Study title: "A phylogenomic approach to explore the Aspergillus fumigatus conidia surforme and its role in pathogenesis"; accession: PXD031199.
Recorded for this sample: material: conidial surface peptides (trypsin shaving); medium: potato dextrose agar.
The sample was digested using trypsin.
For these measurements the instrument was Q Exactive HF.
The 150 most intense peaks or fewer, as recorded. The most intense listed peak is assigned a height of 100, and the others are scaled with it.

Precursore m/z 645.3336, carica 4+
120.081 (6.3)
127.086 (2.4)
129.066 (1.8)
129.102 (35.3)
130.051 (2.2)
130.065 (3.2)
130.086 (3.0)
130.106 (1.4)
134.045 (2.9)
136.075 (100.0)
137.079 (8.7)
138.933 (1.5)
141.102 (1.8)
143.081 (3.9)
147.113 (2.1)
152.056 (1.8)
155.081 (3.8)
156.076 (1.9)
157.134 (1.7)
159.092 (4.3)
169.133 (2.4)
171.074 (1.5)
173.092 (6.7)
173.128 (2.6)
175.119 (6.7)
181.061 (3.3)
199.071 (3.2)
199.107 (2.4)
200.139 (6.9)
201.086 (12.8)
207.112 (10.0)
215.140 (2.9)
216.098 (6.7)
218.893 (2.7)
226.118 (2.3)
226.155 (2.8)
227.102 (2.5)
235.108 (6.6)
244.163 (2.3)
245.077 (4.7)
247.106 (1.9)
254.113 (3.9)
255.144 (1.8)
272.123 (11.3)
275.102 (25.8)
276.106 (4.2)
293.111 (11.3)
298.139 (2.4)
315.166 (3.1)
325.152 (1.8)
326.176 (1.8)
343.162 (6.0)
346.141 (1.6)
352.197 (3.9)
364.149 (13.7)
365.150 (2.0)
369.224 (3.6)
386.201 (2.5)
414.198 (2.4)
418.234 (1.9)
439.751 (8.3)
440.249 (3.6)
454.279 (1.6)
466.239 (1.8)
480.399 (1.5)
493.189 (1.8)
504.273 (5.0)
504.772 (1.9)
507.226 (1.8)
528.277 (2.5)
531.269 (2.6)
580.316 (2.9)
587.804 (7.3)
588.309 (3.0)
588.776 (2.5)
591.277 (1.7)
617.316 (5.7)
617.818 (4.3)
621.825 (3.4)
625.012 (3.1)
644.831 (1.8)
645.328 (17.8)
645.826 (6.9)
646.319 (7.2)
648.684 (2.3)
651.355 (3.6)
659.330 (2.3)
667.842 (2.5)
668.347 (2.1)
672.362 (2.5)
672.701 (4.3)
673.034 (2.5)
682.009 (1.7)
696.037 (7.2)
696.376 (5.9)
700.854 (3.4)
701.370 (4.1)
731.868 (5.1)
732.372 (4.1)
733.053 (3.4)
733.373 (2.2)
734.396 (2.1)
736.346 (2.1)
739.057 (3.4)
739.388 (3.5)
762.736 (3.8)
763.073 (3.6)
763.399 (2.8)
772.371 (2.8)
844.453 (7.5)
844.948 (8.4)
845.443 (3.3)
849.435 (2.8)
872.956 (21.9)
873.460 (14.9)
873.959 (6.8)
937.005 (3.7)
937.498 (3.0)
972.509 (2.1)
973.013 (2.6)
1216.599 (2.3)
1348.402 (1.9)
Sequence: [Acetyl]-SYAEAAAKGPKQTPEEARAPNPPR [near certain, 99%]
Modifications: acetylation on the N-terminus
Elemental formula: C111H176N34O37
Calculated monoisotopic mass: 2577.2936 Da
Mass error: +4.5 ppm
Stretches of unproven order: P10-K11, P14-E15, P20-N21
Peak assignments: y1 at 175.119, y3 at 369.224, y5 at 580.316, y6 at 651.355, y6 2+ at 326.176, y8 2+ at 439.751, y9 2+ at 504.273, y11 2+ at 617.316, y12 2+ at 667.842, y13 2+ at 731.868, y15 2+ at 844.453, y16 2+ at 872.956, y17 2+ at 937.005, y17 3+ at 625.012, y18 2+ at 972.509, y18 3+ at 648.684, y19 3+ at 672.362, y20 3+ at 696.037, y21 3+ at 739.057, y22 3+ at 762.736, b1 at 130.051, b2 at 293.111, b3 at 364.149, b4 at 493.189, b17 3+ at 591.277, y2-NH3 at 255.144, y3-NH3 at 352.197, y4-NH3 at 466.239, y11-NH3 at 1216.599, y12-NH3 2+ at 659.330, b2-H2O at 275.102, b3-H2O at 346.141, prec 4+ at 645.328, internal GP-CO at 127.086, internal AA at 143.081, internal GP at 155.081, internal AE-CO at 173.092, internal TP at 199.107, internal AK at 200.139, internal AE at 201.086, internal YA-CO at 207.112, internal PK at 226.155, internal PE at 227.102, internal YA at 235.108, internal AEA-H2O at 254.113, internal AEA at 272.123, internal AEAA at 343.162, imm Y at 136.075, imm Y isotope at 137.079, b2-H2O isotope at 276.106, b3 isotope at 365.150, y8 2+ isotope at 440.249, y9 2+ isotope at 504.772, y11 2+ isotope at 617.818, y12 2+ isotope at 668.347, y19 3+ isotope at 672.701, y19 3+ 2nd isotope at 673.034, y20 3+ isotope at 696.376, y13 2+ isotope at 732.372, y21 3+ isotope at 739.388, y22 3+ isotope at 763.073, y15 2+ isotope at 844.948, y15 2+ 2nd isotope at 845.443, y16 2+ isotope at 873.460, y16 2+ 2nd isotope at 873.959, y18 2+ isotope at 973.013